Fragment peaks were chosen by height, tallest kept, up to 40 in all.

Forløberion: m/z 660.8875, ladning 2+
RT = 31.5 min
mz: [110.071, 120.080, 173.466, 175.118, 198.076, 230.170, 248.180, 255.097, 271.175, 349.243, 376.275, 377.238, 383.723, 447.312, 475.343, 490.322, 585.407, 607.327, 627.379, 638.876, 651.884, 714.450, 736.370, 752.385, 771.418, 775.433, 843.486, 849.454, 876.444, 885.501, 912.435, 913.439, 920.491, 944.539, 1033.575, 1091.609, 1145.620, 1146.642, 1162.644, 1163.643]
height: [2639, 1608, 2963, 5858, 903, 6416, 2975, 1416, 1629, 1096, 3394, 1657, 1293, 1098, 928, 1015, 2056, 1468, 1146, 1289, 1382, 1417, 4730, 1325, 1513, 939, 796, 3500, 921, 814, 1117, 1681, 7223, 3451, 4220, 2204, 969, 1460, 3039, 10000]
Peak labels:
920.49  b6
230.17  whole tag
175.12  y1
736.37  b4
1033.58  b7
849.45  b5
944.54  y8
585.41  y5
377.24  b1
271.18  y2-NH3
120.08  immonium F
607.33  b3
714.45  y6
651.88  precursor-H2O^2
349.24  a1
843.49  y7
Best hit: (tmt)-FTEELALLR (prob. 99%)
Elemental formula: C58[13C]4H102N13[15N]O17
Calculated monoisotopic mass: 1319.7652 Da
Cleavages seen: 8 of 8
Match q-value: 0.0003
Protein: Large ribosomal subunit protein mL50 (CTHT_0044990, G0S991)
Location: 1109-1117
Precursor neutral mass: 1319.760 Da
Stretches of unproven order: none

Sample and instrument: Taxonomy: Thermochaetoides thermophila. Recorded for this sample: strain: CGMCC 3.17990; material: mycelium; medium: CCM medium; time: 3 days growth; temperature: 30, 50 and 55 °C mixed in one TMT set; fraction: 6. Digestion of the proteins employed trypsin. Which instrument and fragmentation? Q Exactive Plus and HCD.